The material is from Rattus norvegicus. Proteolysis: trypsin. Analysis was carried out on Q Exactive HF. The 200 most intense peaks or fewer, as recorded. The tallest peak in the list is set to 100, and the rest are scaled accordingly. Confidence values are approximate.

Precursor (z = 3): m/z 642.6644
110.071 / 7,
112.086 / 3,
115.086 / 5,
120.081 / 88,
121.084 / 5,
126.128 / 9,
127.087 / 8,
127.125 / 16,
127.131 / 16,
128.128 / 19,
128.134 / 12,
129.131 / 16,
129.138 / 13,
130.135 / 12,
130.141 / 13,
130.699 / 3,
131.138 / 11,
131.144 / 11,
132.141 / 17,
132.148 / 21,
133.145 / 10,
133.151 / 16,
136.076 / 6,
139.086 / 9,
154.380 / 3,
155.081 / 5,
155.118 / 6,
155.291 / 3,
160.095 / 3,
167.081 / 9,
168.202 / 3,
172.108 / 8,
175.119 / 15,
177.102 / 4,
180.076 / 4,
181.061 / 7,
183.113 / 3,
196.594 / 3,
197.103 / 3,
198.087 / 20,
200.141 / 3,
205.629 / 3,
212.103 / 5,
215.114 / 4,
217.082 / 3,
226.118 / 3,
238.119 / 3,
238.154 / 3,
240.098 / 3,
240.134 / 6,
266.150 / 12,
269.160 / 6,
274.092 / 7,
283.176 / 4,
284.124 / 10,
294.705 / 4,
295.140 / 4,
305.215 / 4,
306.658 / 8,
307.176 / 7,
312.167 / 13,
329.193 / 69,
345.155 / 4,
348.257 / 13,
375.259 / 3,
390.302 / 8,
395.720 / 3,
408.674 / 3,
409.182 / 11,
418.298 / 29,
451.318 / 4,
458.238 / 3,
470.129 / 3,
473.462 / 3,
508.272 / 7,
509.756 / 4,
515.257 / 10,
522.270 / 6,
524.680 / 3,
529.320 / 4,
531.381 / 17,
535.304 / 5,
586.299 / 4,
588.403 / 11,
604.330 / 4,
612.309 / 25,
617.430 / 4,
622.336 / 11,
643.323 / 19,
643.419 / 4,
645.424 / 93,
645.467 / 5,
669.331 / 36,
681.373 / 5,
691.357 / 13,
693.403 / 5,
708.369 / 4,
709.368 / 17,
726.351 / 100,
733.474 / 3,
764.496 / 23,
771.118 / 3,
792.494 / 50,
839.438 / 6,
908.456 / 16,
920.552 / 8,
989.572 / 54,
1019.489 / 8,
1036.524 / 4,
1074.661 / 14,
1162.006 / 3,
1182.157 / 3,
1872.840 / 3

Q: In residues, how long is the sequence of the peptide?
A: Residue count: 16.

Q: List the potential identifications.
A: [TMTpro]-LLGGFQS[Phospho]LGGPGEPGR, 99%

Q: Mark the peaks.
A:
112.086  imm. R-17
120.081  imm. F
121.084  imm. F iso1
126.128  tag reporter
127.087  internal GP-28
127.125  tag reporter
127.131  tag reporter
128.128  tag reporter
128.134  tag reporter
129.131  tag reporter
129.138  tag reporter
130.135  tag reporter
130.141  tag reporter
131.138  tag reporter
131.144  tag reporter
132.141  tag reporter
132.148  tag reporter
133.145  tag reporter
133.151  tag reporter
155.081  internal GP
175.119  y1
212.103  internal GGP
215.114  y2-17
284.124  internal PGE
305.215  cleaved tag
306.658  y6(2+)
312.167  y3-17
329.193  y3
390.302  a1
418.298  b1
458.238  y4
515.257  y5
531.381  b2
588.403  b3
612.309  y6
617.430  a4
645.424  b4
669.331  y7
726.351  y8
764.496  a5
792.494  b5
839.438  y9
908.456  y10-98
920.552  b6
989.572  b7-98
1036.524  y11-98

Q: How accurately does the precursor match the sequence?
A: Calculation gives m/z 642.6650, hence an error of -1.0 ppm.

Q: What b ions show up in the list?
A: b1, b2, b3, b4, b5 and b6.

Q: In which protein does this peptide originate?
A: Ankyrin repeat domain-containing protein 34A (Ankrd34a, Q5BJT1), residues 480 to 495.